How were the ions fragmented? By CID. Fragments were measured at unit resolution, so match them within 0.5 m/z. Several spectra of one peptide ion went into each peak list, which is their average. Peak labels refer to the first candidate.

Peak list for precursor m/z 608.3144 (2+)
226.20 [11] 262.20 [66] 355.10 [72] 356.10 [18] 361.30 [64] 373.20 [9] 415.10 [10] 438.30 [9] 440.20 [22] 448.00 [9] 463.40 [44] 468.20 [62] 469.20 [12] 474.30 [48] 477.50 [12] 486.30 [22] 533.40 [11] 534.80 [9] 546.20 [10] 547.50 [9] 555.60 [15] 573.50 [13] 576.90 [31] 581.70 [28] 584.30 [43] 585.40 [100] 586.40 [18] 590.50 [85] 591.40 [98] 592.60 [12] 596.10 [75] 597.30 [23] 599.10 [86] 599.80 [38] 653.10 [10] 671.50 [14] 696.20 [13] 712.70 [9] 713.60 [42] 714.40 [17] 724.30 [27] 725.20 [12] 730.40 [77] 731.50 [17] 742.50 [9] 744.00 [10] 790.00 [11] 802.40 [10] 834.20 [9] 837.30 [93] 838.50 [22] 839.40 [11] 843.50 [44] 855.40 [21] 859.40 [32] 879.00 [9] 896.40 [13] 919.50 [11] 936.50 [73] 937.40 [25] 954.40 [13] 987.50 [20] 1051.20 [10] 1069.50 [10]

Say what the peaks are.
  262.20 y2
  361.30 y3
  474.30 y4
  730.40 y6
  843.50 y7
  373.20 b3
  855.40 b7
  954.40 b8
  1069.50 b9
  355.10 b3-H2O
  468.20 b4-H2O
  724.30 b6-H2O
  936.50 b8-H2O
  486.30 b4 or y8²⁺
  599.10 prec-H2O²⁺
  725.20 b6-H2O 13C
  731.50 y6 13C
  937.40 b8-H2O 13C

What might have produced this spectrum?
#1 EDQLQQIVDK - 0.99

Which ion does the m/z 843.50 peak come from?
The identity of the m/z 843.50 peak is y7: the last 7 residues (LQQIVDK), charge 1+.

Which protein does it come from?
Calcineurin subunit B (cnb1, Q9UU93), residues 129 to 138.

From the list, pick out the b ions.
b3, b7, b8 and b9.